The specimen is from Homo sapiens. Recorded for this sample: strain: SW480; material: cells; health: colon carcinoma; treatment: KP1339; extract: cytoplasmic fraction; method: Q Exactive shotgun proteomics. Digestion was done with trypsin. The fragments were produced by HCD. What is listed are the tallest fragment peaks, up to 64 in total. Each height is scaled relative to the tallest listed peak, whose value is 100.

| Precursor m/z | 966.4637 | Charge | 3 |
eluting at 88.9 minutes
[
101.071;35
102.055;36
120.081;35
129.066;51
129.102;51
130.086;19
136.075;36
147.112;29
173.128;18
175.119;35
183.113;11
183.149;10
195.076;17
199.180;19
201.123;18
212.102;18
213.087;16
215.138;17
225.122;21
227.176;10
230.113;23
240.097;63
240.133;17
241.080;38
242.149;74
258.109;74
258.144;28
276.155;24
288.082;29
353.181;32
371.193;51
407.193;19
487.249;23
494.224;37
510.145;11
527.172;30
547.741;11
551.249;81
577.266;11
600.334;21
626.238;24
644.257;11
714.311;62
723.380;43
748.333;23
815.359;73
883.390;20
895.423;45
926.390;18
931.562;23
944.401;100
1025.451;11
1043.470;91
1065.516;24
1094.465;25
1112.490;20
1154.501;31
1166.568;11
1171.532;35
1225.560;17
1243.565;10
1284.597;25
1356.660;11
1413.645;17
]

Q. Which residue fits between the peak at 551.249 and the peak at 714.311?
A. Gap of 163.062 observed, consistent with residue mass 163.063 for tyrosine (Y).

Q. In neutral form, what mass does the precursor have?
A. It comes to 2896.369 Da, via (m/z − 1.00728) × 3.

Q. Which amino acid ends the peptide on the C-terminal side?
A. Lysine, written K.

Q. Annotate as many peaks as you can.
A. 147.112 -> y1, 276.155 -> y2, 407.193 -> y3, 494.224 -> y4, 551.249 -> y5, 714.311 -> y6, 815.359 -> y7, 944.401 -> y8, 1171.532 -> y10, 1284.597 -> y11, 1413.645 -> y12, 258.109 -> b2, 644.257 -> b6, 1043.470 -> b10, 1243.565 -> b12, 1356.660 -> b13, 129.102 -> y1-H2O, 130.086 -> y1-NH3, 258.144 -> y2-H2O, 926.390 -> y8-H2O, 1154.501 -> y10-NH3, 577.266 -> y10-H2O 2+, 240.097 -> b2-H2O, 241.080 -> b2-NH3, 527.172 -> b5-H2O, 626.238 -> b6-H2O, 883.390 -> b8-H2O, 1025.451 -> b10-H2O, 1112.490 -> b11-H2O, 1225.560 -> b12-H2O, 102.055 -> a1, 230.113 -> a2, 173.128 -> internal-SI-CO, 183.113 -> internal-SI-H2O, 199.180 -> internal-IL-CO, 201.123 -> internal-SI, 227.176 -> internal-IL, 242.149 -> internal-LQ, 288.082 -> internal-N(+0.98)GD, 353.181 -> internal-LQE-H2O, 371.193 -> internal-LQE, 101.071 -> imm. Q, 136.075 -> imm. Y

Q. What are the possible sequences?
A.
* EQN(+0.98)GDVKEAASILQELQVETYGSMEK: near certain, 99%

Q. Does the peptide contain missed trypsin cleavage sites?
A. The missed-cleavage count is 1, with no cut after K7.

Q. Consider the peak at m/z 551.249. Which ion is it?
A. Assignment for m/z 551.249: y5, i.e. the last 5 residues (GSMEK), charge 1+.